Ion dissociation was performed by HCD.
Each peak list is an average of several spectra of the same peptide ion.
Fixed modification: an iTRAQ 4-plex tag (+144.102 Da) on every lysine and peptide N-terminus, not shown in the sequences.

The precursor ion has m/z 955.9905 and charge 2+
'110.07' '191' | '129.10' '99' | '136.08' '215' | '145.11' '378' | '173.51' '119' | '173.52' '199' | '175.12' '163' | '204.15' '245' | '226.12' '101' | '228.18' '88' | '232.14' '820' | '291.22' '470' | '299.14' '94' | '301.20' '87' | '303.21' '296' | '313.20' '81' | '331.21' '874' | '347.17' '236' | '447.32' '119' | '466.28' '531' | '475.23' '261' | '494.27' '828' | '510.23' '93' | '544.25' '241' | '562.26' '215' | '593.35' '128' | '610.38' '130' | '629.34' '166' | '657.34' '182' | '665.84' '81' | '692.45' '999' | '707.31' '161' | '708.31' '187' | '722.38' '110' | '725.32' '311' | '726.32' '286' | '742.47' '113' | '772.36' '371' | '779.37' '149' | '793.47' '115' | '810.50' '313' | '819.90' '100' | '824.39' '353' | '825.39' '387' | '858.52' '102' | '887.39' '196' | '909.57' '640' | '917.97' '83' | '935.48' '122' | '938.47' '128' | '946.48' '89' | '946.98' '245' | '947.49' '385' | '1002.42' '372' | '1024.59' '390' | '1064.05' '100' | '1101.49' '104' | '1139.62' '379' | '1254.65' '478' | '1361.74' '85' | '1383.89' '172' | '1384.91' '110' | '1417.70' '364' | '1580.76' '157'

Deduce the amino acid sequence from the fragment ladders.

The precursor sits at m/z 955.9905 with charge 2+, so the neutral mass is 1909.966 Da.

y ladder (C-terminus first), start = water + proton (19.018):
y1 291.22: +272.20 = K(+144.10)
y2 447.32: +156.10 = R
y3 610.38: +163.06 = Y
y5 810.50: +200.12 = a gap (could be L/I + S, or T + V, in either order)
y6 909.57: +99.07 = V
y7 1024.59: +115.02 = D
y8 1139.62: +115.03 = D
y9 1254.65: +115.03 = D
y10 1417.70: +163.05 = Y
y11 1580.76: +163.06 = Y
MH+ exceeds the last y ion by 330.21, corresponding to a gap (could be S + V, after taking off the terminal +144.10, in either order)

The b series is read from the N-terminus and starts from a proton (1.007):
b1 232.14: +231.13 = S with the terminal +144.10
b2 331.21: +99.07 = V
b3 494.27: +163.06 = Y
b4 657.34: +163.07 = Y
b5 772.36: +115.02 = D
b6 887.39: +115.03 = D
b7 1002.42: +115.03 = D
b8 1101.49: +99.07 = V

What the steps support is SVYYDDDV[200.12 Da]YRK; they leave the rest open.

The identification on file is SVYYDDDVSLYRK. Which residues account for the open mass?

SL weighs 200.116, for the gap of 200.12.
The whole peptide comes to 1909.967 Da, against 1909.966 measured.

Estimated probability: 0.99
Peaks accounted for:
136.08: imm. Y
145.11: whole tag
204.15: a1
232.14: b1
291.22: y1
303.21: a2
313.20: b2-H2O
331.21: b2
447.32: y2
466.28: a3
494.27: b3
593.35: y3-NH3
610.38: y3
629.34: a4
657.34: b4
772.36: b5
793.47: y5-NH3
810.50: y5
887.39: b6
909.57: y6
946.98: parent-H2O²⁺
947.49: parent-NH3²⁺
1002.42: b7
1024.59: y7
1101.49: b8
1139.62: y8
1254.65: y9
1417.70: y10
1580.76: y11